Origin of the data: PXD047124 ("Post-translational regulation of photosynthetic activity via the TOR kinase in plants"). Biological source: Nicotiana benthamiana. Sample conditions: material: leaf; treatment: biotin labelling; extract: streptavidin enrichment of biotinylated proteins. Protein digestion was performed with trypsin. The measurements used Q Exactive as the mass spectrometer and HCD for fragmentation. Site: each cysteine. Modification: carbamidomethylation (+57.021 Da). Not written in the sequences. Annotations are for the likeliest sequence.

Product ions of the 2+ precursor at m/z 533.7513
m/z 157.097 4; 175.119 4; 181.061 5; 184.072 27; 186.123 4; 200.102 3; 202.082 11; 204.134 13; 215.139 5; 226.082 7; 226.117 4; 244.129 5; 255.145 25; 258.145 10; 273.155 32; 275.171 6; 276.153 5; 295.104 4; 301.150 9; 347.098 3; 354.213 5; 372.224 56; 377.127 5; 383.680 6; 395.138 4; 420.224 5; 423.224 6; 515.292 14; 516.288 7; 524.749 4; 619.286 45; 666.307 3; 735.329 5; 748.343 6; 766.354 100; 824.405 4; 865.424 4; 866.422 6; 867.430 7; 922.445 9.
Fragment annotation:
157.10 int(GV)
184.07 b3-H2O+
186.12 y2-H2O+
202.08 b3+
204.13 y2+
226.12 int(PAG)
244.13 int(SGV)
258.15 y3-NH3+
273.16 a4+
275.17 y3+
301.15 b4+
354.21 y4-H2O+
372.22 y4+
377.13 int(FSC-H2O)
383.68 y7++
395.14 int(FSC)
524.75 prec-H2O++
619.29 y6+
748.34 y7-H2O+
766.35 y7+
865.42 y8+
922.45 y9+
ID: GSGVFSCPAGK (99%)
Theoretical neutral mass: 1065.4913 Da; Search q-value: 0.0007; Order not shown by the fragments: G1-S2, S6-C7, G10-K11